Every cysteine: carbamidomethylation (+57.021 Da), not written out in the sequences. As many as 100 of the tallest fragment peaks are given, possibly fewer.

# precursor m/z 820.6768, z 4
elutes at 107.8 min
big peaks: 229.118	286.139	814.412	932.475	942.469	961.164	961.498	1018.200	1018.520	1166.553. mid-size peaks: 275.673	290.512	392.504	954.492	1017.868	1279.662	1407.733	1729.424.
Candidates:
#1 DLGLSYTRPLQENEKKQLSHQALYYER 90%
PTMs: none | Precursor error: +3.0 ppm | Intensity explained: 67% | Backbone bonds with an ion: 8 of 26 | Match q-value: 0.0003 | Observed mass: 3278.678 Da
Annotation:
- 814.412: y6
- 942.469: y7
- 1166.553: y9
- 1279.662: y10
- 1018.520: y16^2+
- 961.164: y23^3+
- 1017.868: y25^3+
- 229.118: b2
- 286.139: b3
- 961.498: y23^3+ iso1

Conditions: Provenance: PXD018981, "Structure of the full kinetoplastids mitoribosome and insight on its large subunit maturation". Species listed for the study: Leishmania tarentolae and Trypanosoma cruzi cruzi. Cleaved with trypsin. Analysis was carried out on Q Exactive.